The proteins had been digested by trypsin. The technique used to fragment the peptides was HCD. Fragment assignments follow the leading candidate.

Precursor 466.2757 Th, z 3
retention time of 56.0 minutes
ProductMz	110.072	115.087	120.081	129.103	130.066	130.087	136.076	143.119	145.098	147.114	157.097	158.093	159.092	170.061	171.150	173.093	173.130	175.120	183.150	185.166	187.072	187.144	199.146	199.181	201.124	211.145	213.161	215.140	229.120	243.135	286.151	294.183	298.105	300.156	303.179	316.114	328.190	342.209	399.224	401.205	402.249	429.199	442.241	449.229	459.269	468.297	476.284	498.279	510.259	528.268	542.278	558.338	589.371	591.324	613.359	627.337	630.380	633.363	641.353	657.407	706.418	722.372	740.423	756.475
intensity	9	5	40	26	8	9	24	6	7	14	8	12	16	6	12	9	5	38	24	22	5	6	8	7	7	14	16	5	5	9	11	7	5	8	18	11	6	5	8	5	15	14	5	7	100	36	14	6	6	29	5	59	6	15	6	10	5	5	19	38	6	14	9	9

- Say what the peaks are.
  int(VG-28) (129.103) | int(VG) (157.097) | y(1)-17 (158.093) | int(VV-28) (171.150) | y(1) (175.120) | a(2) (185.166) | int(AD) (187.072) | int(VV) (199.146) | int(DI-28) (201.124) | b(2) (213.161) | int(LE-28) (215.140) | int(DI) (229.120) | int(LE) (243.135) | y(3)-17 (286.151) | int(EAD-18) (298.105) | int(ADI) (300.156) | y(3) (303.179) | int(EAD) (316.114) | int(DIV) (328.190) | int(ADIV) (399.224) | y(4) (402.249) | int(LEAD) (429.199) | y(5)-17 (442.241) | y(5) (459.269) | b(5)-18 (510.259) | b(5) (528.268) | y(6) (558.338) | a(6) (613.359) | b(6) (641.353) | y(7) (657.407) | b(7) (740.423) | y(8) (756.475)

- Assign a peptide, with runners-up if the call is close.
  VLEADIVVVGVGAR (very strong, 99%)